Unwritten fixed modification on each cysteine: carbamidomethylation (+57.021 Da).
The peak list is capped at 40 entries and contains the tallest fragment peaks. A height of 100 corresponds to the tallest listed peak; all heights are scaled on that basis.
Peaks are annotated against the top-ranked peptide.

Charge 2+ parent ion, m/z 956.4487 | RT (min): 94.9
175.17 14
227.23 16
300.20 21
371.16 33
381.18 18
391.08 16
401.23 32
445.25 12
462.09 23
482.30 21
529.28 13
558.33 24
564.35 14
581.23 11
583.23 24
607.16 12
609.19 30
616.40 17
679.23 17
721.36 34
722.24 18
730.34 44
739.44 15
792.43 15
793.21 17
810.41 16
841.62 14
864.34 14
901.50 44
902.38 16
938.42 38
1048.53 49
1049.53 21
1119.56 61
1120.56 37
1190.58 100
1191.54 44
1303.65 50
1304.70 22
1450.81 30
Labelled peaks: 175.17 (y1+ +R), 401.23 (y3+ +PE), 529.28 (y4+ +K), 616.40 (y5+ +S), 901.50 (y8+ +GEV), 1048.53 (y9+ +F), 1119.56 (y10+ +A), 1190.58 (y11+ +A), 1303.65 (y12+ +L), 1450.81 (y13+ +F), 841.62 (y15++ +CA), 391.08 (b3+ +DDC), 462.09 (b4+ +A), 609.19 (b5+ +F), 722.24 (b6+ +L), 793.21 (b7+ +A), 864.34 (b8+ +A), 581.23 (a5+), 902.38 (y8+ isotope), 1049.53 (y9+ isotope), 1120.56 (y10+ isotope), 1191.54 (y11+ isotope), 1304.70 (y12+ isotope)
Match: DDCAFLAAFGEVSKPER
Probability: 99%
Mods: only the fixed ones; Chemical formula: C83H126N22O28S; Monoisotopic mass: 1910.8833 Da; Precursor error: -0.2 ppm; Matched intensity: 65%; Bond coverage: 12 of 16; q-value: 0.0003; Source protein: Endoplasmic reticulum protein 44 (erp44, Q6P3G9); Location: 187-203; Taxon: Danio rerio; Observed mass: 1910.883 Da; Order taken from the database: G10-V12, P15-E16

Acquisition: The sample under study is from Danio rerio. Cleavage enzyme: trypsin. Acquisition details: instrument LTQ Orbitrap, fragmentation HCD. Expect fragment mass errors of up to 0.5 m/z.